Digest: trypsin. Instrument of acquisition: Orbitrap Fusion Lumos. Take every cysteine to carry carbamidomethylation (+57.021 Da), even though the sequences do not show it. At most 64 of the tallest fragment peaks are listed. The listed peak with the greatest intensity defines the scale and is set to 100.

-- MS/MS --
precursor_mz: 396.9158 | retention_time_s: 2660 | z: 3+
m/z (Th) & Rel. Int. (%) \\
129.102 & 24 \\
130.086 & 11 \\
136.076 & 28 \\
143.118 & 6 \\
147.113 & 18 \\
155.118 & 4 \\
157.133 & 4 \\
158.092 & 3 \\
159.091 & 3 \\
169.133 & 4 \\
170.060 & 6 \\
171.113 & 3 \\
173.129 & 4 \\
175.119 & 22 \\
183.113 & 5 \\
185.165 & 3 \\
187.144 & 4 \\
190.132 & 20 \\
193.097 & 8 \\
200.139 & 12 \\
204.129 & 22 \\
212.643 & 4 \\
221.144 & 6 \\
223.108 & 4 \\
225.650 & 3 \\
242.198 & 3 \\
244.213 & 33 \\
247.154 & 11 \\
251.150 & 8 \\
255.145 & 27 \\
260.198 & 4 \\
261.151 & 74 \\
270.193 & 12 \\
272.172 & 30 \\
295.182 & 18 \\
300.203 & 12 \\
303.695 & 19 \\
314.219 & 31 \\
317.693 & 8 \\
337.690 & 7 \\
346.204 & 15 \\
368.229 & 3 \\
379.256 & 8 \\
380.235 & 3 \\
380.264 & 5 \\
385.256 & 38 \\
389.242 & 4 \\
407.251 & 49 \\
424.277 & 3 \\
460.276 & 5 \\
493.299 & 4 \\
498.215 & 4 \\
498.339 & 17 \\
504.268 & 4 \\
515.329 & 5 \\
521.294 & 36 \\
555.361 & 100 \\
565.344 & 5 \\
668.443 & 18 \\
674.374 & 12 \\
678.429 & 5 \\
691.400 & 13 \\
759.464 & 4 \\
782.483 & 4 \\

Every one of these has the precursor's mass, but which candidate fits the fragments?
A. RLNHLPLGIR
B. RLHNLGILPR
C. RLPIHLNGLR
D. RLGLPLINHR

B, peptide RLHNLGILPR. Matched b and y ions by option: 8 for A, 16 for B, 3 for C and 3 for D.

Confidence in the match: 99%
Fragment assignments: internal-LG-CO 143.118 | y1-NH3+ 158.092 | internal-LG 171.113 | y1+ 175.119 | b3++ 204.129 | a2+ 242.198 | internal-LH 251.150 | y2-NH3+ 255.145 | b4++ 261.151 | b2+ 270.193 | y2+ 272.172 | b5++ 317.693 | b6-NH3++ 337.690 | b6++ 346.204 | y3-NH3+ 368.229 | a3+ 379.256 | y3+ 385.256 | b3-H2O+ 389.242 | b3+ 407.251 | y8++ 460.276 | a4+ 493.299 | y4+ 498.339 | b4-NH3+ 504.268 | b4+ 521.294 | y5+ 555.361 | y6+ 668.443 | b6-NH3+ 674.374 | b6+ 691.400 | y7+ 782.483